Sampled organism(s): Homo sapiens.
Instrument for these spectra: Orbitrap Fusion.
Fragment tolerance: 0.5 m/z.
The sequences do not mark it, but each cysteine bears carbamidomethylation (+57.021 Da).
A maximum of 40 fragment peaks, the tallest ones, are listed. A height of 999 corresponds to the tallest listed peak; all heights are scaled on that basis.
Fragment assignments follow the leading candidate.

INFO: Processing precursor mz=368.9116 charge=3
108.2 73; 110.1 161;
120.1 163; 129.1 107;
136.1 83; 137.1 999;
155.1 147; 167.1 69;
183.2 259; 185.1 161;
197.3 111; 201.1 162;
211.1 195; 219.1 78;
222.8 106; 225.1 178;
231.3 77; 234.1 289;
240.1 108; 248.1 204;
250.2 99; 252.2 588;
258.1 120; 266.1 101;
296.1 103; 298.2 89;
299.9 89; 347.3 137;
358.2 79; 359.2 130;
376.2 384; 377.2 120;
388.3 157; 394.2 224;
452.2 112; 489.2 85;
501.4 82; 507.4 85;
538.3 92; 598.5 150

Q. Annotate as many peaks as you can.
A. y1 155.1; y2 252.2; y3 388.3; y4 501.4; y5 598.5; y5^2+ 299.9; b2 266.1; b3 394.2; b4 507.4; b6^2+ 359.2; y1-H2O 137.1; y2-H2O 234.1; b2-H2O 248.1; b3-H2O 376.2; b4-H2O 489.2

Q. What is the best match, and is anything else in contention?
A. K(+8.01)EQIPLK(+8.01)PK(+8.01)
Reliability: very strong, 99%

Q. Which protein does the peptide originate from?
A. Translation initiation factor IF-2, mitochondrial (MTIF2, P46199), residues 498 to 506.

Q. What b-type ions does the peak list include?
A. b2, b3, b4 and b6.

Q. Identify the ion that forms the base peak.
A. Identity of m/z 137.1: y1-H2O - the last residue (K), charge 1+ after loss of water.

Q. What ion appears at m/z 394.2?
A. What appears at m/z 394.2 is b3, namely the first 3 residues (KEQ), charge 1+.